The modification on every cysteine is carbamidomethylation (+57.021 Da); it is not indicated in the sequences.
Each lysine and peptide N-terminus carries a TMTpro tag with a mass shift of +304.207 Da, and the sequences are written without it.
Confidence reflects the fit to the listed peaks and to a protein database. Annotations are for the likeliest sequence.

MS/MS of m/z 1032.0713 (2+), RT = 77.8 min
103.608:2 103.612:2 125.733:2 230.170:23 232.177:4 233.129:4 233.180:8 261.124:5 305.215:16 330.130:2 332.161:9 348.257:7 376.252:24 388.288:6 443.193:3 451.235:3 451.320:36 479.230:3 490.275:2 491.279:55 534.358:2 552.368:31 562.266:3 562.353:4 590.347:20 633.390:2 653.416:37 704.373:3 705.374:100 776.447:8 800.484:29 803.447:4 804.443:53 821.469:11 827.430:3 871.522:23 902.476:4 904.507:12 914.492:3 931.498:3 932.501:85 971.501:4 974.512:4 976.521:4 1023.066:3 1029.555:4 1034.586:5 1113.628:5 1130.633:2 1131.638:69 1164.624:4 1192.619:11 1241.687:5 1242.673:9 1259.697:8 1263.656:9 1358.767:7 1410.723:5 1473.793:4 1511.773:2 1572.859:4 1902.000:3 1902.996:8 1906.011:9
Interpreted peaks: 705.374: b4, 932.501: b6, 1131.638: y7, 491.279: b2, 804.443: b5, 653.416: y3, 451.320: y1, 552.368: y2, 800.484: y4, 376.252: b1, 871.522: y5, 590.347: b3, 305.215: whole tag, 904.507: a6, 1192.619: b8, 1242.673: y8-NH3, 1263.656: b9, 332.161: PYA internal, 776.447: a5, 1259.697: y8, 348.257: a1, 1358.767: y9, 1034.586: y6, 1410.723: b10, 1113.628: y7-H2O, 1241.687: y8-H2O, 261.124: PY internal, 562.353: a3, 1473.793: y10, 1164.624: a8, 233.129: PY-CO internal, 1029.555: b7, 1572.859: y11, 479.230: PYAF internal, 914.492: b6-H2O, 1023.066: p-H2O²⁺, 330.130: DVD internal, 534.358: y2-H2O, 1511.773: b11
ID: ADVDVQPYAFTTK, 99%
Intensity explained: 85%
Backbone bonds with an ion: 12 of 12
Measured neutral mass: 2062.128 Da

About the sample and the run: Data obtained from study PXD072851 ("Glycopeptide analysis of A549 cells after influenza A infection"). Cells lysed in strong lysis buffer, trypsin digestion, TMT labelling, glycopeptide enrichment with phenylboronic acid beads (glyco proteome), off-line pre-fractionation, nano-LC-MS/MS on Orbitrap (Q Exactive Plus / Exploris 480). The sample: organism: Homo sapiens; influenza A virus; strain: A549; material: cells; fraction: F14. Proteolytic enzyme: trypsin. Method used for fragmentation: HCD.